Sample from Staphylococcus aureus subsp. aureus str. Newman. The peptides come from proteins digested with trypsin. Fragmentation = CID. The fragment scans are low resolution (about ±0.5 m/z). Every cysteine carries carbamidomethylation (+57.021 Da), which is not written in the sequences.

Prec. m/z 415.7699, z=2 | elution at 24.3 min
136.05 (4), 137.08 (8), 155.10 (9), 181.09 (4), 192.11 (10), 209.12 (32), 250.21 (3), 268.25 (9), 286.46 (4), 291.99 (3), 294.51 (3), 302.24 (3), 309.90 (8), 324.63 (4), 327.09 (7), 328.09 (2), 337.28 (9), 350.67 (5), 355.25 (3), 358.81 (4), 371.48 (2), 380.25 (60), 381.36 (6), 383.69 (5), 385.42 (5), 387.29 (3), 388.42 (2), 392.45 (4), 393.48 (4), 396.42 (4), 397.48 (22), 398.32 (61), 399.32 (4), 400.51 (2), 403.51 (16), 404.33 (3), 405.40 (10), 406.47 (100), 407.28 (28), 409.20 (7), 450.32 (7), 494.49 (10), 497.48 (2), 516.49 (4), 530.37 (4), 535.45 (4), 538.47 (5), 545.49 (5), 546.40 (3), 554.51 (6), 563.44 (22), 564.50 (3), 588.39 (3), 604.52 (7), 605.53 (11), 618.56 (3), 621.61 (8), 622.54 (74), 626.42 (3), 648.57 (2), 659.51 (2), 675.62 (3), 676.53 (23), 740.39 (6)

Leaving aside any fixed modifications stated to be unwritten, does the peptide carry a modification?
Yes, the peptide has a heavy SILAC label on K7.

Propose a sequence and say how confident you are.
1) AHQLIIK(+8) [high]

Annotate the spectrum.
  406.47 precursor-H2O++
  622.54 y5+
  380.25 y6++
  209.12 b2+
  676.53 b6+
  563.44 b5+
  605.53 y5-NH3+
  494.49 y4+
  337.28 b3+
  155.10 y1+
  268.25 y2+
  450.32 b4+
  381.36 y3+
  545.49 b5-H2O+
  535.45 a5+
  564.50 b5+ isotope
  659.51 b6-NH3+

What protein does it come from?
Oligopeptidase F (NWMN_0870, A0A0H3KBV6), residues 100 to 106.